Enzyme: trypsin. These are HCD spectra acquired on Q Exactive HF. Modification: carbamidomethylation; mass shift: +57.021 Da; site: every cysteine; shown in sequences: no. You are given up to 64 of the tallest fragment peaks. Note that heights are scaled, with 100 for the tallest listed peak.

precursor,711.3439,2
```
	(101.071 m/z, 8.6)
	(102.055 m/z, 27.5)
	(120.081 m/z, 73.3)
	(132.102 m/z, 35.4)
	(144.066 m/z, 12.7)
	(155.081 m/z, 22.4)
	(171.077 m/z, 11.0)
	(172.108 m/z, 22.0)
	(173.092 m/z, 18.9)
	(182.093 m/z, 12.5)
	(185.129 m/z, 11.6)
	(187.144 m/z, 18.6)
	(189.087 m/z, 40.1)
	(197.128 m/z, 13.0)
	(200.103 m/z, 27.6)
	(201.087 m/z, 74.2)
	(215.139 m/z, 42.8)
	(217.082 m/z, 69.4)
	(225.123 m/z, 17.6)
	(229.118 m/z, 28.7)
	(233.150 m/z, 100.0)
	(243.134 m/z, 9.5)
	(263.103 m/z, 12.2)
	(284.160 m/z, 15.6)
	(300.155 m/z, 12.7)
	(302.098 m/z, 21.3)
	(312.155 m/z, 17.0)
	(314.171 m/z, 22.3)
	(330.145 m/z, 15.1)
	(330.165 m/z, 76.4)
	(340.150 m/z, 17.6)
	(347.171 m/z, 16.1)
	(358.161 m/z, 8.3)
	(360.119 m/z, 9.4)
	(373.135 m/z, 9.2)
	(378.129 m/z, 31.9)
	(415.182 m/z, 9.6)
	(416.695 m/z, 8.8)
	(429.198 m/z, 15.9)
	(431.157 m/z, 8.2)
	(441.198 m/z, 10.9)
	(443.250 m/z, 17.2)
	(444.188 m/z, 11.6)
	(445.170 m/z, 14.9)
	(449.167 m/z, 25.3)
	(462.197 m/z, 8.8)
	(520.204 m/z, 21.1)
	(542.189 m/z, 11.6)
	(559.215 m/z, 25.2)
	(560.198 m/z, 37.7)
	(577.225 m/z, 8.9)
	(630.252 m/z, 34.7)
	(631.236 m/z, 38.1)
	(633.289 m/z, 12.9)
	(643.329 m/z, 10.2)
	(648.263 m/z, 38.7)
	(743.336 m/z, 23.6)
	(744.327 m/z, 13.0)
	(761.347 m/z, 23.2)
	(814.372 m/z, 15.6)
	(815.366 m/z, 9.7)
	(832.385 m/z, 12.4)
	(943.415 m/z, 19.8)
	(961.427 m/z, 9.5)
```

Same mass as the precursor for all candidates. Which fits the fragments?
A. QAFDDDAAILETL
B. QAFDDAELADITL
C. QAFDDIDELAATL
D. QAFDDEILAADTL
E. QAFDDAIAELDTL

The answer is QAFDDAIAELDTL, option E. Matched b and y ions per candidate: 6 for A, 8 for B, 6 for C, 6 for D and 10 for E.

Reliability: confident
Fragment annotation: 101.07 is a(1), 102.06 is imm(E), 120.08 is imm(F), 132.10 is y(1), 172.11 is a(2), 173.09 is internal-AE-CO, 182.09 is b(2)-H2O, 185.13 is internal-AI, 189.09 is internal-DT-CO, 200.10 is b(2), 201.09 is internal-AE, 215.14 is y(2)-H2O, 217.08 is internal-DT, 225.12 is internal-EL-H2O, 229.12 is internal-LD, 233.15 is y(2), 243.13 is internal-EL, 263.10 is internal-FD, 300.16 is internal-DAI, 302.10 is internal-DDA, 314.17 is internal-IAE, 330.15 is b(3)-NH3, 330.17 is y(3)-H2O, 340.15 is internal-ELD-H2O, 347.17 is b(3), 358.16 is internal-ELD, 378.13 is internal-FDD, 415.18 is internal-DDAI, 429.20 is internal-AELD, 443.25 is y(4)-H2O, 444.19 is b(4)-H2O, 445.17 is b(4)-NH3, 449.17 is internal-AFDD, 462.20 is b(4), 559.22 is b(5)-H2O, 560.20 is b(5)-NH3, 577.23 is b(5), 630.25 is b(6)-H2O, 631.24 is b(6)-NH3, 643.33 is y(6)-H2O, 648.26 is b(6), 743.34 is b(7)-H2O, 744.33 is b(7)-NH3, 761.35 is b(7), 814.37 is b(8)-H2O, 832.39 is b(8), 943.42 is b(9)-H2O, 961.43 is b(9)